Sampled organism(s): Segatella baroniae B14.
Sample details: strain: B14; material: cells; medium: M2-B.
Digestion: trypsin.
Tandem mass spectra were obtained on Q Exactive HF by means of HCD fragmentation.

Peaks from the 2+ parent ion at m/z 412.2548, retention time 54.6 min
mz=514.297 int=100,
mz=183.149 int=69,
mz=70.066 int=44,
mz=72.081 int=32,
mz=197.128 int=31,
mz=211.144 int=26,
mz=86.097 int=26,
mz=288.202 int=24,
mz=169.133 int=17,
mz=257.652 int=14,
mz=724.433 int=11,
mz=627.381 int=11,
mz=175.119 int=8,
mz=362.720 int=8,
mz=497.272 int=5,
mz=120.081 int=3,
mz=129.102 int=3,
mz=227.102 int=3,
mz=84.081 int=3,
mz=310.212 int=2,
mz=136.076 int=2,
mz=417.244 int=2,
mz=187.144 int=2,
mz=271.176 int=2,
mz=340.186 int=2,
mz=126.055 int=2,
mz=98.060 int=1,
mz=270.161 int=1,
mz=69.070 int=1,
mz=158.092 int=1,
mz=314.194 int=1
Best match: VPIPELR
Est. probability: 99%
Alternatives: nothing close
Modified residues: none; Elemental formula: C38H66N10O10; Precursor error: -1.6 ppm; Explained intensity: 96%; Protein match: Putative lipoprotein (PBR_1496, D8DTR2); Taxon: Segatella baroniae; Measured neutral mass: 822.495 Da
Assigned peaks:
mz=514.297 int=100 y4,
mz=183.149 int=69 int. PI-CO,
mz=70.066 int=44 P immonium,
mz=72.081 int=32 V immonium,
mz=197.128 int=31 b2,
mz=211.144 int=26 int. PI,
mz=86.097 int=26 L/I immonium,
mz=288.202 int=24 y2,
mz=169.133 int=17 a2,
mz=257.652 int=14 y4 2+,
mz=724.433 int=11 y6,
mz=627.381 int=11 y5,
mz=175.119 int=8 y1,
mz=362.720 int=8 y6 2+,
mz=497.272 int=5 y4-NH3,
mz=120.081 int=3 unassigned,
mz=129.102 int=3 unassigned,
mz=227.102 int=3 int. PE,
mz=84.081 int=3 unassigned,
mz=310.212 int=2 b3,
mz=136.076 int=2 unassigned,
mz=417.244 int=2 y3,
mz=187.144 int=2 unassigned,
mz=271.176 int=2 y2-NH3,
mz=340.186 int=2 int. IPE,
mz=126.055 int=2 unassigned,
mz=98.060 int=1 unassigned,
mz=270.161 int=1 unassigned,
mz=69.070 int=1 unassigned,
mz=158.092 int=1 y1-NH3,
mz=314.194 int=1 y5 2+